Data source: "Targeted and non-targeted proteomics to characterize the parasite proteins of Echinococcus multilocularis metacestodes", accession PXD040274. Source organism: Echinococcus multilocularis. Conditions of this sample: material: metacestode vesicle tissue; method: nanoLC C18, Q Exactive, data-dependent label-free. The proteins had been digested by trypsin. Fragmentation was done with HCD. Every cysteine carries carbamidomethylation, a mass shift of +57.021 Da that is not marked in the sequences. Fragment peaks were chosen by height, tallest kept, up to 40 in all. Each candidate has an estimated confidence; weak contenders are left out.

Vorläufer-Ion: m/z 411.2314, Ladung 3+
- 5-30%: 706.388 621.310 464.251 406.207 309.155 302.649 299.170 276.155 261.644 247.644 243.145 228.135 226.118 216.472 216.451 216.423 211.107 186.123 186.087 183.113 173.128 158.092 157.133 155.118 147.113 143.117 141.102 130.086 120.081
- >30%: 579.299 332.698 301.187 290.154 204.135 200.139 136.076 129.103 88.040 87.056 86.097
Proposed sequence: NLNAINKYPGK (confidence 99%)
Modifications: none | Error: +0.2 ppm | Explained intensity: 60% | Backbone bonds with an ion: 6 of 10 | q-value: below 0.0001 | Precursor neutral mass: 1230.672 Da
Matched peaks:
86.097,imm L/I
87.056,a1
129.103,y1-H2O
130.086,y1-NH3
136.076,imm Y
147.113,y1
158.092,int(NA-CO)
186.087,int(NA)
186.123,y2-H2O
200.139,a2
204.135,y2
211.107,b2-NH3
228.135,b2
243.145,int(NK)
299.170,int(LNA)
301.187,y3
406.207,int(NKY)
464.251,y4
706.388,y6